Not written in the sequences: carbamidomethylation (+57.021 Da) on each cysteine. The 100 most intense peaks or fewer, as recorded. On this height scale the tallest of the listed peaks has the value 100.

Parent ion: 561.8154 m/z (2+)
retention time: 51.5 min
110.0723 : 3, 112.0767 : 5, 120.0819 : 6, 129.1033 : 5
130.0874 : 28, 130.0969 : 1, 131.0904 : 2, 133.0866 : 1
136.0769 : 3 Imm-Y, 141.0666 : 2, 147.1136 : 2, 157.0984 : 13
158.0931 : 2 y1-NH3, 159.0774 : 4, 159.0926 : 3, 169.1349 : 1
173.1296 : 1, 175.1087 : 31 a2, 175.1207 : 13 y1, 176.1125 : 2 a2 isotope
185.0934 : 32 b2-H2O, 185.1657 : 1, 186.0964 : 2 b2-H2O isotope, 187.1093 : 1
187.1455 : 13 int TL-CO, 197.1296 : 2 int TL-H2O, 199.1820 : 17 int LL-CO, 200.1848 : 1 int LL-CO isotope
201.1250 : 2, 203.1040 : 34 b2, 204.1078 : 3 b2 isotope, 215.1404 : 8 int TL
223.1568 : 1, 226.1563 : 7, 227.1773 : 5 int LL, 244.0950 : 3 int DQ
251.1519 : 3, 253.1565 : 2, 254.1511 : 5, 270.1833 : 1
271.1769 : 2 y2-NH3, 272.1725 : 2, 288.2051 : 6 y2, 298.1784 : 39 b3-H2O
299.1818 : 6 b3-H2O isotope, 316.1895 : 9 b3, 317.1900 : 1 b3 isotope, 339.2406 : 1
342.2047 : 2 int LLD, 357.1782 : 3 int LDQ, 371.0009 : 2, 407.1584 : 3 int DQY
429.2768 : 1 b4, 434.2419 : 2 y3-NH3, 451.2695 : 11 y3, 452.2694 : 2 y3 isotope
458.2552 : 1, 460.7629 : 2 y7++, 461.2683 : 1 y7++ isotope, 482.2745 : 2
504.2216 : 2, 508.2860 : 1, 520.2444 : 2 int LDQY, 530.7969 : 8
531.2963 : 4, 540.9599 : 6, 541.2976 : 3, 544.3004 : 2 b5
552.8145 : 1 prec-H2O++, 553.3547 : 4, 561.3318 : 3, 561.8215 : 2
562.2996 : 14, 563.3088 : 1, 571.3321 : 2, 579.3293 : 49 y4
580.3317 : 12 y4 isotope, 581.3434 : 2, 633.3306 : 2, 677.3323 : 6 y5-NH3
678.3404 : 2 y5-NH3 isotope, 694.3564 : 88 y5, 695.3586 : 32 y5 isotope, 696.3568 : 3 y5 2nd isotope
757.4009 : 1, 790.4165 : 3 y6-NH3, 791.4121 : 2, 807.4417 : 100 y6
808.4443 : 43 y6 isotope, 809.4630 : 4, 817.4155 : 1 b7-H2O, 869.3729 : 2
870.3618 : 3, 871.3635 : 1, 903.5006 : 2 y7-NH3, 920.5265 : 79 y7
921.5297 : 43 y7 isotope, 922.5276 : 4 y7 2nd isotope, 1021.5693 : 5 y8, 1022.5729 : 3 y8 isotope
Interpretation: TTLLDQYIR
Reliability: 99%
Matched intensity: 81%
Cleavages seen: 8 of 8
Measured neutral mass: 1121.616 Da

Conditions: Taxonomy: Homo sapiens. Fragmentation technique: HCD.